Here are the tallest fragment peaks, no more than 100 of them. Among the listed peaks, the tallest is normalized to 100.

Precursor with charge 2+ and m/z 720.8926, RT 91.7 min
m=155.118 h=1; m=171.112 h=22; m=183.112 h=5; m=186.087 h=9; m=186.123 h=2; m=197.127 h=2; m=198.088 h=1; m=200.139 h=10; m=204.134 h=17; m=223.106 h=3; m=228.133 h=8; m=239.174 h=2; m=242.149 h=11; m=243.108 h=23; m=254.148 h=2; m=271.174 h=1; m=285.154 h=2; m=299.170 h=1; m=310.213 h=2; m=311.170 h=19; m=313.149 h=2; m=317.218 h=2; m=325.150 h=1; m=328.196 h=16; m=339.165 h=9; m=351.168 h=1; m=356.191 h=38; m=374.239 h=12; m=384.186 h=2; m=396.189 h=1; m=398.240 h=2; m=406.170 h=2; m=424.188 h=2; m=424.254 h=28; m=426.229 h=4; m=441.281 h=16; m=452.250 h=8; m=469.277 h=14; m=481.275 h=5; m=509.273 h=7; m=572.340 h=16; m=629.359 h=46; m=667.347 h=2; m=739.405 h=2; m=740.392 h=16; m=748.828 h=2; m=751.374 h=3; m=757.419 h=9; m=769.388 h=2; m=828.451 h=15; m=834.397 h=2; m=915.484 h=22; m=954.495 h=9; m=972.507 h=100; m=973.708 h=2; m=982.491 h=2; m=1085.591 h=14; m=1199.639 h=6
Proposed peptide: LGANIGSAQGPTGLGK
How sure: secure
Alternative assignments: none in contention
Error: -1.8 ppm
Matched intensity: 83%
Bonds covered: 12 of 15
Neutral mass: 1439.771 Da
Peak annotations:
ion	m/z
b2+	171.11
AN internal	186.09
y2-H2O+	186.12
NI-CO internal	200.14
y2+	204.13
NI internal	228.13
b3+	242.15
GAN internal	243.11
NIG internal	285.15
ANI internal	299.17
GPTG internal	313.15
y3+	317.22
a4+	328.20
b4-NH3+	339.17
b4+	356.19
y4+	374.24
QGPT internal	384.19
a5+	441.28
b5-NH3+	452.25
b5+	469.28
b6-NH3+	509.27
y6+	572.34
y7+	629.36
y8-H2O+	739.41
y8-NH3+	740.39
y8+	757.42
y9+	828.45
y10+	915.48
y11-H2O+	954.50
y11+	972.51
y12+	1085.59
y13+	1199.64

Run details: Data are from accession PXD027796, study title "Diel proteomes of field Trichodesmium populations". Sample details: organism: Trichodesmium; material: colonies of mixed morphology; setting: open ocean surface, subtropical Atlantic; extract: SDS protein extract, tryptic digest. Proteolysis: trypsin. The instrument was Q Exactive HF.